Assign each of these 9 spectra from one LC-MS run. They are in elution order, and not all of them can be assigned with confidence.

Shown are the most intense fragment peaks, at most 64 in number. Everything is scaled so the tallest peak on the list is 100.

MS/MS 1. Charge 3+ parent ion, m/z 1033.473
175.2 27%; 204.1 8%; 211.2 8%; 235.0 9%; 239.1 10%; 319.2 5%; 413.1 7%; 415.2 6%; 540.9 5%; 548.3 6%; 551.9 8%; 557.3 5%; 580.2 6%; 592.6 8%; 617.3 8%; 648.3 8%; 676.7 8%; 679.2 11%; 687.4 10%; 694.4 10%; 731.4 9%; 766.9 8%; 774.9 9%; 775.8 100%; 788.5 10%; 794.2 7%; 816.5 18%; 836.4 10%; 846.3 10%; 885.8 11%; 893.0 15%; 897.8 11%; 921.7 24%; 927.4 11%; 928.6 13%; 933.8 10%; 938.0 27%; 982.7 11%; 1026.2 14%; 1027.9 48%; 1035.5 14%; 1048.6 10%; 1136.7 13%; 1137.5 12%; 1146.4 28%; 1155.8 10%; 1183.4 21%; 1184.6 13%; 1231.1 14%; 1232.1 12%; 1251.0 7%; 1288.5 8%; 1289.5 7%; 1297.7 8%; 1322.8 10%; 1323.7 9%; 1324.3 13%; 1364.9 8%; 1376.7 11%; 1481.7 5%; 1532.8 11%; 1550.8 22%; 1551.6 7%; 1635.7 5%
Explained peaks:
y1	175.2
a2	211.2
b2	239.1
y3	413.1
y5	557.3
y12^2	592.6
b13^2	676.7
y7	731.4
b15-H2O^2 or b15-NH3^2	775.8
y8	788.5
y16^2	816.5
y10	982.7
b10	1048.6
b22^2	1155.8
y12	1183.4
y12+i	1184.6
y27^2	1364.9
Assignment: HTMHVGRGGDVFGDTSFLSNHGGSSGSTHR at M+1, probability 0.40; alternatively HTMHVGRGGDVFGDTSFLSN(deam)HGGSSGSTHR, probability 0.30
A deamidated peptide is hard to tell from a heavier isotope of the unmodified one.

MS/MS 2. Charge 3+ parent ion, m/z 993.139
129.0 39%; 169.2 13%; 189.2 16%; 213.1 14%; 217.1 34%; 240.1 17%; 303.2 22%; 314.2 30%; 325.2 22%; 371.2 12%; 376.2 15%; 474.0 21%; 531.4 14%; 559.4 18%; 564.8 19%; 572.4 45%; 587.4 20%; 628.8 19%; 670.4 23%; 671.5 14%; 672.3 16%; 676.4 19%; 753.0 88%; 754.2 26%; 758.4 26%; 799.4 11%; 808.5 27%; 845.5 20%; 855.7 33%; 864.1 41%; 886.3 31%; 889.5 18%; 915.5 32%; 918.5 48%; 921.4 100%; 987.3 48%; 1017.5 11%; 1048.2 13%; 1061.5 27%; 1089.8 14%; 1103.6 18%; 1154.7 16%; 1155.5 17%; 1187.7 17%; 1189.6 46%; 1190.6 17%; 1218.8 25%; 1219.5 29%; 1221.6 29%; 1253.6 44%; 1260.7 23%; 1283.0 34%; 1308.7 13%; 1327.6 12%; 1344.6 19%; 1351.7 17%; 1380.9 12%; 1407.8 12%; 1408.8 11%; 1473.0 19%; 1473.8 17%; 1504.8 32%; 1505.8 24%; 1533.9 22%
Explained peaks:
a2	189.2
b2	217.1
y2	303.2
b3	314.2
y9^2	474.0
y10^2	531.4
y5	572.4
b6	670.4
y14^2	753.0
y7	758.4
b7	799.4
y15-H2O^2	808.5
y8	845.5
y23^3	855.7
y25^3	921.4
parent-H2O^3	987.3
y10	1061.5
y20^2	1089.8
y21^2	1154.7
y11	1189.6
y11+i	1190.6
y22^2	1219.5
y12	1260.7
y23^2	1283.0
b12-NH3	1327.6
b12	1344.6
y13	1407.8
y13+i	1408.8
y14	1504.8
y14+i	1505.8
Assignment: SEPVKEESSELEQ(deam)PFAQDTSSVGPDRK, probability 0.70; alternatively SEPVKEESSELEQPFAQDTSSVGPDRK at M+1, probability 0.20
A deamidated peptide is hard to tell from a heavier isotope of the unmodified one.

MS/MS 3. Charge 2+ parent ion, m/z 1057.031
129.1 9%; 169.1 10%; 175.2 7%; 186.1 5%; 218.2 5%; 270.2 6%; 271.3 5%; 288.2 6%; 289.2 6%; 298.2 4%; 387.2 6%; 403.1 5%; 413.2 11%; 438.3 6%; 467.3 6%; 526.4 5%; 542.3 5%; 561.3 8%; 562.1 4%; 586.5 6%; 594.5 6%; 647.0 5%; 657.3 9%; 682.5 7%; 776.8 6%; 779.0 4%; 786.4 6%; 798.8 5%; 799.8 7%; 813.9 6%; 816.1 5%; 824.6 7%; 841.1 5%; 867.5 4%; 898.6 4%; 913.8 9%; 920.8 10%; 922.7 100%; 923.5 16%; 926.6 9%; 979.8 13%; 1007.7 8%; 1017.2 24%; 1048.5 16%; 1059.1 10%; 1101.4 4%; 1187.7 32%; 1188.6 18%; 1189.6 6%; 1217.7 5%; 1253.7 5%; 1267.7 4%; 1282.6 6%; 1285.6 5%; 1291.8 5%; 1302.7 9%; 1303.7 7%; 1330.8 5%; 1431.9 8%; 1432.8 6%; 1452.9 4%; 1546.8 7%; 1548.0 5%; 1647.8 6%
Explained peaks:
a2 or y1-H2O	129.1
y2	218.2
b3	270.2
y3	289.2
y4	403.1
a5	438.3
y6	561.3
y12^2	594.5
b7	682.5
y16^2	824.6
a9	898.6
y18^2	922.7
b9	926.6
y20^2	1007.7
y12	1187.7
y12+i	1188.6
b12	1253.7
y13-NH3	1285.6
y13	1302.7
y13+i	1303.7
y14	1431.9
y14+i	1432.8
y15	1546.8
y15+i	1548.0
y16	1647.8
Assignment: VGIPVTDEN(deam)GNRLGESANAAK, probability 0.90

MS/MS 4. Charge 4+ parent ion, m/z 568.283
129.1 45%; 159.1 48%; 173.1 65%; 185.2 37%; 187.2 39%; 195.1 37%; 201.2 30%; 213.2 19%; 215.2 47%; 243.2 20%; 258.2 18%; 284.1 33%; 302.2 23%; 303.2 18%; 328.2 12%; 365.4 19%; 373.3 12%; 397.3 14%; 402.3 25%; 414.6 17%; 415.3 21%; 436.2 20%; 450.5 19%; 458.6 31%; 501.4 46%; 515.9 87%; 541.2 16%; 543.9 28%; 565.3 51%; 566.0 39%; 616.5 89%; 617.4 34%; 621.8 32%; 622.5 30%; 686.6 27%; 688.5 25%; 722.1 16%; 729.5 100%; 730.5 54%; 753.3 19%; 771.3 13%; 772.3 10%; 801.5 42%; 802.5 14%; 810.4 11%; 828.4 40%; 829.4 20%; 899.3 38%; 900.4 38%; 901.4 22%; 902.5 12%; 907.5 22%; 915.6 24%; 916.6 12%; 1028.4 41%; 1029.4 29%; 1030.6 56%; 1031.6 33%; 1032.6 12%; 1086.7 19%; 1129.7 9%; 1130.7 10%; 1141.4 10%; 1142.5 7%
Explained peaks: none
Assignment: not identified

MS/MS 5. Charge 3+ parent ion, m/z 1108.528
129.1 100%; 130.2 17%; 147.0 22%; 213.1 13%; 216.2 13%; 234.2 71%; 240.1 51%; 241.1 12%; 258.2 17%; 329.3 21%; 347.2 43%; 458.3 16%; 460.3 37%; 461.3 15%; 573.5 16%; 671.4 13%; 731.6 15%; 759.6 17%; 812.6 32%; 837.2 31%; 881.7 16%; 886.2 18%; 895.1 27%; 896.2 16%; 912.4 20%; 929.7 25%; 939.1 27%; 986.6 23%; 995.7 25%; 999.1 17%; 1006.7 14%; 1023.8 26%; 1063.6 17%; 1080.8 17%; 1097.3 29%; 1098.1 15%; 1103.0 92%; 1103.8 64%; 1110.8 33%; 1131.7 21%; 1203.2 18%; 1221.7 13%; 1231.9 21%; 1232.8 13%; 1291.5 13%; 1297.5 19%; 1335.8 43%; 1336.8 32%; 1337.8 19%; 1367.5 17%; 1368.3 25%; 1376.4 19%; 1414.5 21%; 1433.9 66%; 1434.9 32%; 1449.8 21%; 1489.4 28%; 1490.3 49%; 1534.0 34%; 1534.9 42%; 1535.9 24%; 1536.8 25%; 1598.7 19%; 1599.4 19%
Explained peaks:
y1-H2O	129.1
y1	147.0
y2-H2O	216.2
y2	234.2
b2-H2O	240.1
b2	258.2
y3	347.2
y4	460.3
y4+i	461.3
y5	573.5
y7	731.6
y17-H2O^2	759.6
y18^2	837.2
b16^2	895.1
y21^2	999.1
b19^2	1023.8
y11	1063.6
b21^2	1080.8
b24^2	1203.2
y13	1221.7
b25^2	1231.9
b26^2	1297.5
y15	1335.8
y15+i	1336.8
b28^2	1376.4
b30^2	1489.4
y30^2	1490.3
y31^2	1534.0
b31-H2O^2	1536.8
y32^2	1598.7
Assignment: KESESCDCLQGFQLT[-18.0106]HSLGGGTGSGMGTLLISK, probability 0.15; alternatively KESESCD[-18.0106]CLQGFQLTHSLGGGTGSGMGTLLISK, probability 0.05; alternatively KESE[-18.0106]SCDCLQGFQLTHSLGGGTGSGMGTLLISK, probability 0.05
These differ only in where the modification sits.

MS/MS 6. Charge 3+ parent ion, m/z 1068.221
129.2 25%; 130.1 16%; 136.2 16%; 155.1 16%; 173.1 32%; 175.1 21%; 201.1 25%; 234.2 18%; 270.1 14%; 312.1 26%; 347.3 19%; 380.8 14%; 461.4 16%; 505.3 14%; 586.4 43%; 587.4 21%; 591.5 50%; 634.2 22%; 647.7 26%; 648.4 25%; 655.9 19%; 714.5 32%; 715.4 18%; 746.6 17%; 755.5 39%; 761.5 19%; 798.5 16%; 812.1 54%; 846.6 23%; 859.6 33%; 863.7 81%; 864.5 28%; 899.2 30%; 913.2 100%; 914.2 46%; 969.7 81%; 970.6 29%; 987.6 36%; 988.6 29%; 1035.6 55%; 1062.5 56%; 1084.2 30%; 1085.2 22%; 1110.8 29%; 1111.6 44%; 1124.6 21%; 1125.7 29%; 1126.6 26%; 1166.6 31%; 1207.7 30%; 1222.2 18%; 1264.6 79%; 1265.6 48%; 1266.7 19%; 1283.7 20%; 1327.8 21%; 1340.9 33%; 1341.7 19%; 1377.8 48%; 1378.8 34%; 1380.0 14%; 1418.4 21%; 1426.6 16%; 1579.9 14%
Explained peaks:
a1	129.2
immonium Y	136.2
y1	175.1
b7^2	380.8
a5	505.3
b11^2	591.5
y7-NH3	761.5
b8	859.6
b17^2	913.2
b9	987.6
b9+i	988.6
y10	1035.6
parent-H2O^3	1062.5
b10	1124.6
y12	1207.7
y24^2	1222.2
y13	1264.6
y13+i	1265.6
b27^2	1327.8
y14	1377.8
y14+i	1378.8
y16	1579.9
Assignment: RAAAYNLVQHGITN[+0.9840]LCVIGGDGSLTGANIFR, probability 0.30; alternatively RAAAYNLVQ[+0.9840]HGITNLCVIGGDGSLTGANIFR, probability 0.25; alternatively RAAAYNLVQHGITNLCVIGGDGSLTGANIFR at M+1, probability 0.20

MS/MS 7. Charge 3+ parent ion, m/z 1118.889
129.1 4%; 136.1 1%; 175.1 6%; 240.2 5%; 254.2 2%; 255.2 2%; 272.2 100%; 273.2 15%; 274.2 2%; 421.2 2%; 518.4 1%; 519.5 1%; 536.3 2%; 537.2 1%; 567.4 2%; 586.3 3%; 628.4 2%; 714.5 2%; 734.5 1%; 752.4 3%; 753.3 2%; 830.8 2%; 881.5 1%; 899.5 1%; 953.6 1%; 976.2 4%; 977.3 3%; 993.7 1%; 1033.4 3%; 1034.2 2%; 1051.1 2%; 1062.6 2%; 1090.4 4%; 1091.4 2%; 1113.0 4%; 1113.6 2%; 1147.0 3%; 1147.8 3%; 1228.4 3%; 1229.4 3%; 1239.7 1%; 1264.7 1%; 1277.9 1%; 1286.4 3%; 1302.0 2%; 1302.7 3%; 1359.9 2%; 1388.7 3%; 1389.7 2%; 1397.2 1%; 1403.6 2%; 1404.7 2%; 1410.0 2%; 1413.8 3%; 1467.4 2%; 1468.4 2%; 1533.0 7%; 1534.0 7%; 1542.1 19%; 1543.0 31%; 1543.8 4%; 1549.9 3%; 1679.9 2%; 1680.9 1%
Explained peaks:
y1	175.1
b2-H2O	240.2
y2-NH3	255.2
y2	272.2
b6	752.4
b6+i	753.3
y16^2	976.2
y17^2	1033.4
y18^2	1090.4
y19^2	1147.0
y20^2	1228.4
y21^2	1302.0
b25^2	1542.1
Assignment: EKYDTDFYILDKYPLAVRPFYTMPDPR at M+1, probability 0.65

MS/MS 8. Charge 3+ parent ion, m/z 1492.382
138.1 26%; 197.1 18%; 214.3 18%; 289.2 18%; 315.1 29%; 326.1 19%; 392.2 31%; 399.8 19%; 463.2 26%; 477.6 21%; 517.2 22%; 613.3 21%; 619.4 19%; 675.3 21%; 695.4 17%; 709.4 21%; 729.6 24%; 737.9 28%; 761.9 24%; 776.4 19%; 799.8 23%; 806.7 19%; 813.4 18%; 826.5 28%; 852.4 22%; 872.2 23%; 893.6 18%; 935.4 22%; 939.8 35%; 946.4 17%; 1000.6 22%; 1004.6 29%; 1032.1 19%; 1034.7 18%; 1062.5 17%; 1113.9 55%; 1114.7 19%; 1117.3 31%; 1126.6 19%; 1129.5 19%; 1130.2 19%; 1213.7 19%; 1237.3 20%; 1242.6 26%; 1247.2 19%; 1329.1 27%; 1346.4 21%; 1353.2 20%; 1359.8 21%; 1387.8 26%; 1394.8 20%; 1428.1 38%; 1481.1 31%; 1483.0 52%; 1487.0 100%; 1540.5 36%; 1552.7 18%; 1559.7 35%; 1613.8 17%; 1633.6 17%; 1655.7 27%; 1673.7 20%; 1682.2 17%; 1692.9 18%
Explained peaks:
b3	392.2
a4	463.2
b6	675.3
y13^2	806.7
y14^2	872.2
b16^2	939.8
y8	1000.6
b9	1004.6
y9	1113.9
y9+i	1114.7
b11-NH3	1213.7
y20^2	1242.6
y33^3	1329.1
y23^2	1428.1
Assignment: FMLVLASNQPEQFDWAINDRINEMVHFDLPGQEERER at M+1, probability 0.60; alternatively FMLVLASNQPEQFDWAINDRIN(deam)EMVHFDLPGQEERER, probability 0.10; alternatively FMLVLASNQPEQFDWAIN(deam)DRINEMVHFDLPGQEERER, probability 0.05; alternatively FMLVLASNQPEQ(deam)FDWAINDRINEMVHFDLPGQEERER, probability 0.05
A deamidated peptide is hard to tell from a heavier isotope of the unmodified one.

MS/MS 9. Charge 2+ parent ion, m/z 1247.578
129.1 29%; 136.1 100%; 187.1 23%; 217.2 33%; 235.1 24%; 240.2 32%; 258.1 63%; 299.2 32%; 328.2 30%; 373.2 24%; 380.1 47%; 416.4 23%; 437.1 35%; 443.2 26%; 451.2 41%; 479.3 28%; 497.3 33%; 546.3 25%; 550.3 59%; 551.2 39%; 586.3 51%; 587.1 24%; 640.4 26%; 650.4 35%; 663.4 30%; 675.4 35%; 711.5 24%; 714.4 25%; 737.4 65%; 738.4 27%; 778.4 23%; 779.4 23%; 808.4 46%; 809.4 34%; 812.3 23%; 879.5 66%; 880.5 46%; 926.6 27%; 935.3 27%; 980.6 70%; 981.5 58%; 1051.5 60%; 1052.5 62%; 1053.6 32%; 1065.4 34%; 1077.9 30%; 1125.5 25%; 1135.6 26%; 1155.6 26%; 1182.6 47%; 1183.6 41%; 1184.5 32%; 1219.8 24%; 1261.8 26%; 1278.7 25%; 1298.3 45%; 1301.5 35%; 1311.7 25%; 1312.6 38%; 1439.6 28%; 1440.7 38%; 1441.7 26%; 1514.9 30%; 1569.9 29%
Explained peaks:
y1-H2O	129.1
immonium Y	136.1
b2	217.2
b3	380.1
a4	451.2
b4	479.3
y5-NH3	546.3
b5	550.3
y6	650.4
b6	663.4
y14-H2O^2	711.5
y7	737.4
y7+i	738.4
b7	778.4
y8	808.4
y9	879.5
y9+i	880.5
y10	980.6
y11	1051.5
y12 or b10	1182.6
y13 or b11	1311.7
y14	1439.6
Assignment: LCYVALDFEQEMATAASSSSLEK at M+1, probability 0.50; alternatively LCYVALDFEQ[+0.9840]EMATAASSSSLEK, probability 0.35
A deamidated peptide is hard to tell from a heavier isotope of the unmodified one.

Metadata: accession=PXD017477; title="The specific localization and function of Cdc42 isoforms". Organism of origin: Homo sapiens. Conditions of this sample: strain: HEK; material: cell lysate; extract: GFP-Trap immunoprecipitation, on-bead trypsin/LysC digest; time: 2 days after transfection. The proteins underwent trypsin digestion. Spectra from Orbitrap Fusion, fragmentation method HCD. MS2 resolution: low (0.5 m/z tolerance).